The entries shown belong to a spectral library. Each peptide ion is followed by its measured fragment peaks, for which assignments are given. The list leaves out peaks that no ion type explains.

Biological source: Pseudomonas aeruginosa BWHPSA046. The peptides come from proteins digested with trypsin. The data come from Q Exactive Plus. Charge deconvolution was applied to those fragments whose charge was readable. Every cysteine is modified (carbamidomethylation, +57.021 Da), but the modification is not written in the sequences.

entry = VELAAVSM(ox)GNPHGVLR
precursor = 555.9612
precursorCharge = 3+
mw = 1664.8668
# mass,Intensity,annotation
175.119,613,y1
201.123,941,a2
229.118,937,b2
444.291,197,y4
678.404,642,y6
849.468,401,y8
1019.543,436,y10-CH4SO
1083.538,999,y10
1182.595,181,y11
1253.647,348,y12
Certainty: 99%

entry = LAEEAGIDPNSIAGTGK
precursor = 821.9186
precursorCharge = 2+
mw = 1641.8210
# mass,Intensity,annotation
129.102,125,y1-H2O
157.133,192,a2
185.128,266,b2
312.120,95,AEE-H2O internal
314.171,152,b3
330.130,196,AEE internal
433.239,197,y5
844.451,999,y9
959.475,705,y10
1129.585,601,y12
1200.633,240,y13
Certainty: 99%